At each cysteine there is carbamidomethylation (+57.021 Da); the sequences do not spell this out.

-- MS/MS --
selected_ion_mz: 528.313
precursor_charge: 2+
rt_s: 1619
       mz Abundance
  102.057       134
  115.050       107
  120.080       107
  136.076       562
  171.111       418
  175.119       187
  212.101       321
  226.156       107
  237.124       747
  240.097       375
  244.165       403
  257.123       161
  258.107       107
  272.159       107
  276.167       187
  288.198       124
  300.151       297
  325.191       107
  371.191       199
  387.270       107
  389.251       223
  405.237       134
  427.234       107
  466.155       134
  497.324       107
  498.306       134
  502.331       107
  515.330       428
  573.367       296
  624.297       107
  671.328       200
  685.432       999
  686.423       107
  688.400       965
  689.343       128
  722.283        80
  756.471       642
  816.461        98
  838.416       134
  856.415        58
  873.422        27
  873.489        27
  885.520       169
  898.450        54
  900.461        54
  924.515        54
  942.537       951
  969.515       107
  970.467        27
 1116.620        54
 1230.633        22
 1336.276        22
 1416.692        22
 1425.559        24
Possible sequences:
#1 LGEAGLQVLR (99%)
Chemical formula: C46H82N14O14
Bond coverage: 8 of 9
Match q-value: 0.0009
Source protein: D-3-phosphoglycerate dehydrogenase (LOC101506228, A0A1S2YNP4)
Residues the ladder does not order: G5-L6
Interpreted peaks:
m/z 685.432: y6
m/z 942.537: y9
m/z 756.471: y7
m/z 515.330: y4
m/z 171.111: b2
m/z 240.097: internal-GEA-H2O
m/z 300.151: b3
m/z 371.191: b4
m/z 175.119: y1
m/z 885.520: y8
m/z 498.306: y4-NH3
m/z 288.198: y2
m/z 258.107: internal-GEA
m/z 272.159: a3
m/z 387.270: y3
m/z 924.515: y9-H2O

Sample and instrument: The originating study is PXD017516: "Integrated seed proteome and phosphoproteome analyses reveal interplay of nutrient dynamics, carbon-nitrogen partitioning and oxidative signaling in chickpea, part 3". Source species: Cicer arietinum. The peptides come from proteins digested with trypsin. Note that the instrument was TripleTOF 6600.